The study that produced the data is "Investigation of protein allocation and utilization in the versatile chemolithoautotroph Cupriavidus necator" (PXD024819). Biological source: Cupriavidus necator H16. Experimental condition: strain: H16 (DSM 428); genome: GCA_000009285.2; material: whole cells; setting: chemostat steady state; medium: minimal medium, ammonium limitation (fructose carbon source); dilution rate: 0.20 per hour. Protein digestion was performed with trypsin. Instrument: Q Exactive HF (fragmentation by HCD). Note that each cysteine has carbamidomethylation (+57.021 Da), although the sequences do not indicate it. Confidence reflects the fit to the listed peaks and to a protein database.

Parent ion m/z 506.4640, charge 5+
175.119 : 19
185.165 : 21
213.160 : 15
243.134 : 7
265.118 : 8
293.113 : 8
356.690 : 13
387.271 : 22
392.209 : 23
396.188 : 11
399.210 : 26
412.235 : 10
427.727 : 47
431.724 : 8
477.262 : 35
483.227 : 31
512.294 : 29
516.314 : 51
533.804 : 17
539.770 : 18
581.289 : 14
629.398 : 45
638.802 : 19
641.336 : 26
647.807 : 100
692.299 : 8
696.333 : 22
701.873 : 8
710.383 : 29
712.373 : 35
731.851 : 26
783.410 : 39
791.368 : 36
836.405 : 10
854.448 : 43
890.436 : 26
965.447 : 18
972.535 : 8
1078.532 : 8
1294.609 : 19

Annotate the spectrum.
175.119 y1 +R; 399.210 y3 +SH; 512.294 y4 +L; 641.336 y5 +E; 712.373 y6 +A; 356.690 y6++; 783.410 y7 +A; 392.209 y7++; 854.448 y8 +A; 427.727 y8++; 477.262 y9++ +V; 533.804 y10++ +I; 412.235 y12+++ +PA; 293.113 b2 +YE; 836.405 b7; 965.447 b8 +E; 483.227 b8++; 1078.532 b9 +I; 539.770 b9++; 1294.609 b11 +TD; 647.807 b11++; 696.333 b12++ +P; 731.851 b13++ +A; 581.289 b10-H2O++; 638.802 b11-H2O++; 265.118 a2; 185.165 internal IV-CO; 213.160 internal IV; 243.134 internal EL

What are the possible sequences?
{"YELHHGVEITDPAIVAAAELSHR": "99%"}

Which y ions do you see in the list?
y1, y3, y4, y5, y6, y7, y8, y9, y10 and y12.

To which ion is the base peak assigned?
m/z 647.807 is due to b11++, that is, the first 11 residues (YELHHGVEITD), charge 2+.

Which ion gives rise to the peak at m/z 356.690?
Assignment for m/z 356.690: y6++, i.e. the last 6 residues (AELSHR), charge 2+.